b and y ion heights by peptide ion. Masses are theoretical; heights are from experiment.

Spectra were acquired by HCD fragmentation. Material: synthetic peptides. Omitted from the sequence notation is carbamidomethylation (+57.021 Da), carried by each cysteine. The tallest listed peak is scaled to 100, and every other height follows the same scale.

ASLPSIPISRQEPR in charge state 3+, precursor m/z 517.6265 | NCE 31
159.0764 2 b2;
175.1190 1 y1;
272.1717 13 y2;
369.2133 1 b4;
386.7067 1 y6^2+;
401.2143 1 y3;
443.2487 1 y7^2+;
491.7751 16 y8^2+;
529.2729 1 y4;
548.3171 5 y9^2+;
591.8331 16 y10^2+;
640.3539 100 b12^2+;
640.3595 100 y11^2+;
696.9016 5 y12^2+;
740.4175 2 y13^2+;
982.5428 1 y8

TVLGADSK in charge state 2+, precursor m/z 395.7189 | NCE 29
147.1128 16 y1;
201.1234 39 b2;
234.1448 40 y2;
295.6609 2 y6^2+;
349.1718 12 y3;
420.2089 5 y4;
477.2303 38 y5;
590.3144 100 y6;
689.3828 4 y7

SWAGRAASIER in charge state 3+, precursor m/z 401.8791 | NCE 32
175.1190 16 y1;
274.1186 6 b2;
304.1616 2 y2;
345.1557 1 b3;
401.7301 1 y7^2+;
417.2456 1 y3;
430.2408 11 y8^2+;
465.7594 100 y9^2+;
504.2776 5 y4;
558.2783 1 b5;
558.7991 8 y10^2+;
575.3148 5 y5;
629.3154 1 b6;
646.3519 8 y6;
700.3525 1 b7;
787.3846 1 b8